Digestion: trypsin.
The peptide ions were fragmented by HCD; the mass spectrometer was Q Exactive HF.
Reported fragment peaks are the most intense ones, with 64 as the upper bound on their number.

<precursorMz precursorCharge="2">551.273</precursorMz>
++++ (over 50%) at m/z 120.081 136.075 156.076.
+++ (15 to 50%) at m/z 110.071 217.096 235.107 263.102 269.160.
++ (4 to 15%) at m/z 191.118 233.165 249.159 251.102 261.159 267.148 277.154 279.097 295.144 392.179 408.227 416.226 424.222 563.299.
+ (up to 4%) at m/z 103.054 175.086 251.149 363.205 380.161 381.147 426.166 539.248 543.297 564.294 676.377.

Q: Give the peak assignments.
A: immonium H (110.071); immonium F (120.081); immonium Y (136.075); y1+ (156.076); int. LF-CO (233.165); a2+ (235.107); int. YL-CO (249.159); int. DY-CO (251.102); y2-H2O+ (251.149); int. LF (261.159); b2+ (263.102); int. FF-CO (267.148); y2+ (269.160); int. YL (277.154); int. DY (279.097); int. FF (295.144); int. DYL (392.179); int. LFF (408.227); y3+ (416.226); int. YLF (424.222); b3+ (426.166); b4+ (539.248); y4+ (563.299); y5+ (676.377)

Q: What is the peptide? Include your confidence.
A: FDYLFFIH, confident

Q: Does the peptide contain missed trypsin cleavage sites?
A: No missed cleavages.